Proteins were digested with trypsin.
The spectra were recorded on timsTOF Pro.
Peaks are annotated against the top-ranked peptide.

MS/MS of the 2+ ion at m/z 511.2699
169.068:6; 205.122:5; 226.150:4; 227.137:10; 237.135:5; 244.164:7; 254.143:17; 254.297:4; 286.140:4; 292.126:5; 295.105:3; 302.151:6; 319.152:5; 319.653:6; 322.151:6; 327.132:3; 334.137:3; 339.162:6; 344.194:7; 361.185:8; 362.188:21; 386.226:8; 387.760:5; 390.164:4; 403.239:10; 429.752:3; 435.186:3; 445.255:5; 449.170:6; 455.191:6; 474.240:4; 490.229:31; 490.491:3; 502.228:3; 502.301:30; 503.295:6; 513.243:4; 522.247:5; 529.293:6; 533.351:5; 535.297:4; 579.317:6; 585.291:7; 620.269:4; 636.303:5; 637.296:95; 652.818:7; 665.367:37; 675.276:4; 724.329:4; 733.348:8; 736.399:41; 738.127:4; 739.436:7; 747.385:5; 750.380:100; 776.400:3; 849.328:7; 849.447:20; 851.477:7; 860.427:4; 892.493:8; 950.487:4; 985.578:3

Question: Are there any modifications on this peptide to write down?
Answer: Modifications to report: none.

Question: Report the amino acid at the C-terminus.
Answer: R = arginine.

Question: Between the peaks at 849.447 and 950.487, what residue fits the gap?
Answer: Difference 101.040, in line with threonine (T) (residue mass 101.048).

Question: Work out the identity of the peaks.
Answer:
a3	244.164
y5²⁺	319.152
y3	361.185
y4	490.229
y5-NH3	620.269
y5	637.296
y6-NH3	733.348
y6	750.380
y7	849.447
y8	950.487

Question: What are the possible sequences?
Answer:
1) ATVIFEGER | near certain
Likely co-fragmented peptide: EGVAYVEVR (2+, m/z 511.27): b3 286.140, y4 502.301, y5 665.367, y6 736.399, y8 892.493